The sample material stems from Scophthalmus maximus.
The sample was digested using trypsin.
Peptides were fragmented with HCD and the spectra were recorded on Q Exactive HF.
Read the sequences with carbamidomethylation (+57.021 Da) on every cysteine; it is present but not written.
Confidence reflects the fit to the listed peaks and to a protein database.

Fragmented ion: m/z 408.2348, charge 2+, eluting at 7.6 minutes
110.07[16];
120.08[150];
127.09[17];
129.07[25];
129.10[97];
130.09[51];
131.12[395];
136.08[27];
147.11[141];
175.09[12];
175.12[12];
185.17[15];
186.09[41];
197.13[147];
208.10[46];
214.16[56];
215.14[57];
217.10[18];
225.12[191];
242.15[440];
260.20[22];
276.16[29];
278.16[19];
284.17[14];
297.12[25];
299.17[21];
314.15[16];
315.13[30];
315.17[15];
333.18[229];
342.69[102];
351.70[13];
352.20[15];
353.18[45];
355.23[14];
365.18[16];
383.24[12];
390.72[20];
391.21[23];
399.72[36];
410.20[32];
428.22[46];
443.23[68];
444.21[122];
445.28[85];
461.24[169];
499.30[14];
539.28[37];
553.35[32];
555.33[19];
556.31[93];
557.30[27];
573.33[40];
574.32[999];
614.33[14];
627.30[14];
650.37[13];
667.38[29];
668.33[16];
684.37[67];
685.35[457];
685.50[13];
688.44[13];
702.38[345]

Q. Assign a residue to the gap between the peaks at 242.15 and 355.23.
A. The interval measures 113.08 and matches leucine or isoleucine (L/I), residue mass 113.08.

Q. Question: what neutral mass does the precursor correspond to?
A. 814.455 Da, where the mass equals 2 times (m/z − 1.00728).

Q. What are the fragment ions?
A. 129.10 = y1-H2O | 130.09 = y1-NH3 | 147.11 = y1 | 186.09 = internal QG | 214.16 = a2 | 225.12 = b2-NH3 | 242.15 = b2 | 276.16 = y2 | 297.12 = internal QGE-H2O | 299.17 = internal IQG | 315.13 = internal QGE | 315.17 = y3-H2O | 333.18 = y3 | 342.69 = y6-H2O(2+) | 351.70 = y6(2+) | 355.23 = b3 | 399.72 = parent-NH3(2+) | 428.22 = internal IQGE | 443.23 = y4-H2O | 444.21 = y4-NH3 | 461.24 = y4 | 556.31 = y5-H2O | 574.32 = y5 | 684.37 = y6-H2O | 685.35 = y6-NH3 | 702.38 = y6

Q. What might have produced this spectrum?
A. LQIQGEK
ID confidence: 0.98

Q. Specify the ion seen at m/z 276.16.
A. m/z 276.16 is due to y2, that is, the last 2 residues (EK), charge 1+.

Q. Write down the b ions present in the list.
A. b2 and b3.